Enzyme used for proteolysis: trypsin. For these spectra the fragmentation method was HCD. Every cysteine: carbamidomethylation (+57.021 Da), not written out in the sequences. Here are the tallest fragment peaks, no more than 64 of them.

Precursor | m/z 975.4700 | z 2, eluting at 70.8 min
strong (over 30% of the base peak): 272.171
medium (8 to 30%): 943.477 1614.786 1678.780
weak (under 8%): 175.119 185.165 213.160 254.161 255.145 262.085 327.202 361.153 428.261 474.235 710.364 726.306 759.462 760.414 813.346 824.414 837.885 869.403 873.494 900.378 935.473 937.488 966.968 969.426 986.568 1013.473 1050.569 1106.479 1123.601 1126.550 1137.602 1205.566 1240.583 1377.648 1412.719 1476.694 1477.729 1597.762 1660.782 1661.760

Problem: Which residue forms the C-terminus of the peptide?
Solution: The residue is arginine (R).

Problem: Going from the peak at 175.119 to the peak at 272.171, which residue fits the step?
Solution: gap=97.052; residue=proline (P); residue mass=97.053

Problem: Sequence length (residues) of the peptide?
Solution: 17 residues in total.

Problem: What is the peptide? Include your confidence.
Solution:
1. VINM[+15.9949]VHNLLSSHDSDPR (near certain)

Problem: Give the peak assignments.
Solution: y2 (272.171); b15-CH4SO (1614.786); b15 (1678.780); precursor-CH4SO^2+ (943.477); b4 (474.235); y12 (1377.648); y1 (175.119); y8 (900.378); y9 (1013.473); y11 (1240.583); b8 (937.488); y2-NH3 (255.145); b7 (824.414); precursor-NH3^2+ (966.968); y10 (1126.550); b3 (327.202); y13 (1476.694); b15-NH3 (1661.760); y15^2+ (869.403); y7 (813.346); y2-H2O (254.161); b8-CH4SO (873.494); b15-H2O (1660.782); b10 (1137.602); b6 (710.364); b13-CH4SO (1412.719); internal NM[+15.9949]V (361.153); internal NM[+15.9949] (262.085); b9 (1050.569); a2 (185.165); y6 (726.306); b2 (213.160)

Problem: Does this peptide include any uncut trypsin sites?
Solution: No site was missed.